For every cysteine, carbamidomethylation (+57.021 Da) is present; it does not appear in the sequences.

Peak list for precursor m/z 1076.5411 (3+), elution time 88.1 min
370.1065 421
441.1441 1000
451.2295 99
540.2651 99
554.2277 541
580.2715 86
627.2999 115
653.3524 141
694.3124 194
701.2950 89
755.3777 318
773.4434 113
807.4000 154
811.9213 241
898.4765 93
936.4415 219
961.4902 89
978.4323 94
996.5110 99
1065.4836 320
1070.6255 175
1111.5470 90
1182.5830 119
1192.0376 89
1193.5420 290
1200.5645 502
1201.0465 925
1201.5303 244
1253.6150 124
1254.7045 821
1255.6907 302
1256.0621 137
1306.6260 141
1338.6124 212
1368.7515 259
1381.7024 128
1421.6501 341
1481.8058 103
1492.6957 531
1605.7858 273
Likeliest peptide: AKPACQGLGIDAAQQLIADLQEELNEFER
Confidence in the match: 99%
Modified residues: only the fixed ones | Elemental formula: C138H223N39O48S | Mass error: +2.7 ppm | Cleavages seen: 16 of 28 | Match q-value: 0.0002 | Source protein: Talin-2 (PSYICH_LOCUS14856, A0A9P0D632) | Location: 1060-1088 | Taxon: Psylliodes chrysocephalus | Precursor neutral mass: 3226.601 Da
Labelled peaks: {"451.2295": "y3", "580.2715": "y4", "694.3124": "y5", "807.4000": "y6", "936.4415": "y7", "1065.4836": "y8", "1193.5420": "y9", "1306.6260": "y10", "1421.6501": "y11", "1492.6957": "y12", "1605.7858": "y13", "1111.5470": "b11", "1182.5830": "b12", "1253.6150": "b13", "1381.7024": "b14", "755.3777": "b15^2", "811.9213": "b16^2", "961.4902": "b19^2"}

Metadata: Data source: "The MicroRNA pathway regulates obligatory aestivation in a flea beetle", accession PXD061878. This one is from Psylliodes chrysocephalus. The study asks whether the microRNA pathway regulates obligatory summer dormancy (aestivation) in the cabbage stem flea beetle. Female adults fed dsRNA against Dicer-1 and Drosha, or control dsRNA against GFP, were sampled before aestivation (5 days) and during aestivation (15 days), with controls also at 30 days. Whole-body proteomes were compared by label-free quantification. The sample: material: whole body, adult females (pool of 4). Protein digestion was performed with trypsin. Spectra were acquired by HCD fragmentation; the instrument was Q Exactive.